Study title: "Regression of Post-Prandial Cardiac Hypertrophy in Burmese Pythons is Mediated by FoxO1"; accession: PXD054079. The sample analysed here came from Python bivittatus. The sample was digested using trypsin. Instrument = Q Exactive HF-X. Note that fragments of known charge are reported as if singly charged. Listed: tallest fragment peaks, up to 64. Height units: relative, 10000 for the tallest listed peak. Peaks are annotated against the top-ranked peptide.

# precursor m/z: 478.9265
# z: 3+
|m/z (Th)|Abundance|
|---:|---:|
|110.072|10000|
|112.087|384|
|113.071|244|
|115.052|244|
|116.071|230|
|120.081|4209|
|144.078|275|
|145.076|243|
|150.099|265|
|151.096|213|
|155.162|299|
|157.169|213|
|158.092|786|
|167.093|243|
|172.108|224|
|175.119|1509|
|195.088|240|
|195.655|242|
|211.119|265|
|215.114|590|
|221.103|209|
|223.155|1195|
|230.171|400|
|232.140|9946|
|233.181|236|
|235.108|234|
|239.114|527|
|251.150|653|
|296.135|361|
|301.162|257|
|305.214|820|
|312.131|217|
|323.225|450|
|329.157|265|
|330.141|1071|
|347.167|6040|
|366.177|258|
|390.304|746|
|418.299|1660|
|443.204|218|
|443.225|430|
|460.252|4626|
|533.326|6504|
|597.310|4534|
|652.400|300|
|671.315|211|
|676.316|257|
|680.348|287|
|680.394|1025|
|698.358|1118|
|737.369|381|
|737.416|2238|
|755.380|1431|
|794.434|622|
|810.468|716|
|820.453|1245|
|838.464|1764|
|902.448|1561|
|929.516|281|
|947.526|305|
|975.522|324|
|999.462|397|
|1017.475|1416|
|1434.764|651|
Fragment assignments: y1 +R = 175.119, y2 +G = 232.140, y3 +N[Deamidated] = 347.167, y4 +I = 460.252, y5 +H = 597.310, y6 +T = 698.358, y7 +G = 755.380, y8 +F = 902.448, y9 +D = 1017.475, b1 +[TMTpro]-I = 418.299, b2 +D = 533.326, b3 +F = 680.394, b4 +G = 737.416, b5 +T = 838.464, b6 +H = 975.522, y1-NH3 = 158.092, y2-NH3 = 215.114, y3-H2O = 329.157, y3-NH3 = 330.141, y4-NH3 = 443.225, y6-H2O = 680.348, y7-H2O = 737.369, y9-H2O = 999.462, b5-H2O = 820.453, a1 = 390.304, a3 = 652.400, a5 = 810.468, a6 = 947.526, parent = 1434.764, internal-TH-CO = 211.119, internal-TH-H2O = 221.103, internal-HI-CO = 223.155, internal-TH = 239.114, internal-HI = 251.150, internal-GTH = 296.135, internal-HIN[Deamidated] = 366.177, internal-FGTH = 443.204, H immonium = 110.072, R-NH3 immonium = 112.087, F immonium = 120.081, cleaved tag = 305.214
Call: [TMTpro]-IDFGTHIN[Deamidated]GR
Certainty: 99%
PTMs: a TMTpro tag on the N-terminus and deamidation on N8
Elemental formula: C57[13C]7H100N16[15N]2O19
Bond coverage: 9 of 9
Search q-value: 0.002
From protein: Methionine aminopeptidase 2 (METAP2, A0A9F2PMA7)
Organism: Python bivittatus
Order not shown by the fragments: none